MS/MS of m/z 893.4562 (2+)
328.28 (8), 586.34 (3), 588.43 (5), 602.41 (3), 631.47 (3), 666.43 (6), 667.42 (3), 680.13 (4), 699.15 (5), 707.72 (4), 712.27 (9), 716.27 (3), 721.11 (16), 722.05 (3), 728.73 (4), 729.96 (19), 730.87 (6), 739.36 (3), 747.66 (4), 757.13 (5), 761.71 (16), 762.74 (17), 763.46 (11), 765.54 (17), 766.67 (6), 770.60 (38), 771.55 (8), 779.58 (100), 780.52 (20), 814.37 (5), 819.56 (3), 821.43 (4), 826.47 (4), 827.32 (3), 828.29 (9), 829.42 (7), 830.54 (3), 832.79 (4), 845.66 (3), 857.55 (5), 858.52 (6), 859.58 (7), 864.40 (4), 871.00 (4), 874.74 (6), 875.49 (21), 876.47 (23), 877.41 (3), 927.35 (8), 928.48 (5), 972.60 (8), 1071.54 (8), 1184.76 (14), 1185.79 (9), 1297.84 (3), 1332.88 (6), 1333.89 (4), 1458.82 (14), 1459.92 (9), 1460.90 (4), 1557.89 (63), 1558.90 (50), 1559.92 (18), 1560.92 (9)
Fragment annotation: y3 (328.28), b13-18^2 (721.11), b13^2 (729.96), y7 (762.74), b14-18^2 (770.60), b14^2 (779.58), b7 (814.37), b15^2 (828.29), y8 (859.58), b8 (927.35), b8 iso1 (928.48), y9 (972.60), y11-18 (1184.76), y11-18 iso1 (1185.79), b13 (1458.82), b13 iso1 (1459.92), b14 (1557.89), b14 iso1 (1558.90)
Best hit: TC[+57.0215]PKPDDLPFSTVVPL
Posterior probability: 0.99
Mods: carbamidomethylation on C2
Error: -2.3 ppm
Matched intensity: 56%
Bond coverage: 6 of 15
Protein match: Beta-2-glycoprotein 1 (APOH, P02749)
Order not fixed by the main ion series: T1-D7, F10-V13

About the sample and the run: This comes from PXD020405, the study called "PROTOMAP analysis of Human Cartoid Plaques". Species: Homo sapiens. Sample conditions: material: carotid atherosclerotic plaque tissue; clinical group: carotid atherosclerosis; method: SDS-PAGE in-gel tryptic digest, label-free LC-MS/MS; fraction: gel band 3. The protease here was trypsin. Note that fragmentation was by CID. Expect fragment mass errors of up to 0.5 m/z.